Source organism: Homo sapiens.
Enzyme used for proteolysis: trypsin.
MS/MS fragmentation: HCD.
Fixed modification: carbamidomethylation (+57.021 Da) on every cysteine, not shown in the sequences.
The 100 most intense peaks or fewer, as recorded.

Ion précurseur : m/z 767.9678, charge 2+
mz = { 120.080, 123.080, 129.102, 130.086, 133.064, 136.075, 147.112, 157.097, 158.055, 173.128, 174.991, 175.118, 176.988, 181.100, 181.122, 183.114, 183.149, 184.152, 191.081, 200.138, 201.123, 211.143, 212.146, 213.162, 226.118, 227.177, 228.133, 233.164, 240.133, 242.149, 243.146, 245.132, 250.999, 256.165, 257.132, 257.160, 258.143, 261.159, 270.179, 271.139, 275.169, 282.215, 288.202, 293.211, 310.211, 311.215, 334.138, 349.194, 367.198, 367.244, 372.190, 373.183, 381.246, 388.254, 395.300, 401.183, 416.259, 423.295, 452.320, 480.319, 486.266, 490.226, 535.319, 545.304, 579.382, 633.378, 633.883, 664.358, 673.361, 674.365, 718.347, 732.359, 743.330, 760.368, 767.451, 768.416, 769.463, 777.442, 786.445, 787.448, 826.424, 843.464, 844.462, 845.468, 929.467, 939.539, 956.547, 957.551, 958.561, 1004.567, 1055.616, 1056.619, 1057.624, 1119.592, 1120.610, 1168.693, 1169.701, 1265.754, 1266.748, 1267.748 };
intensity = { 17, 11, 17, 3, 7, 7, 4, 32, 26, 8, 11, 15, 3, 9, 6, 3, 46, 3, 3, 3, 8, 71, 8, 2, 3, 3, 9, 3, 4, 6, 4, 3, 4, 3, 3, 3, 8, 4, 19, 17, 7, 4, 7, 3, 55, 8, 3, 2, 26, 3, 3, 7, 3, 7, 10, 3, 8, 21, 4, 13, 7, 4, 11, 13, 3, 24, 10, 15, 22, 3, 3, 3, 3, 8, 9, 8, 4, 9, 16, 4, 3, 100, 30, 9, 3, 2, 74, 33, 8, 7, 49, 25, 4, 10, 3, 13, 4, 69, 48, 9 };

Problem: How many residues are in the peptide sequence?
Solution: 13 residues.

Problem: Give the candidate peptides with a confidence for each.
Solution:
  (carb)-LIPLVLGLQEQLR, probability 99%

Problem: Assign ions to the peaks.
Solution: 175.118 [y_1], 288.202 [y_2], 416.259 [y_3], 545.304 [y_4], 673.361 [y_5], 786.445 [y_6], 843.464 [y_7], 956.547 [y_8], 1055.616 [y_9], 1168.693 [y_10], 1265.754 [y_11], 633.378 [y_11 2+], 157.097 [b_1], 270.179 [b_2], 480.319 [b_4], 579.382 [b_5], 129.102 [a_1], 452.320 [a_4], 183.149 [internal-IP-CO], 211.143 [internal-IP], 242.149 [internal-LQ], 310.211 [internal-PLV], 423.295 [internal-IPLV], 184.152 [internal-IP-CO M+1], 212.146 [internal-IP M+1], 311.215 [internal-PLV M+1], 633.883 [y_11 2+ M+1], 674.365 [y_5 M+1], 787.448 [y_6 M+1], 844.462 [y_7 M+1], 845.468 [y_7 M+2], 957.551 [y_8 M+1], 958.561 [y_8 M+2], 1056.619 [y_9 M+1], 1057.624 [y_9 M+2], 1169.701 [y_10 M+1], 1266.748 [y_11 M+1], 1267.748 [y_11 M+2]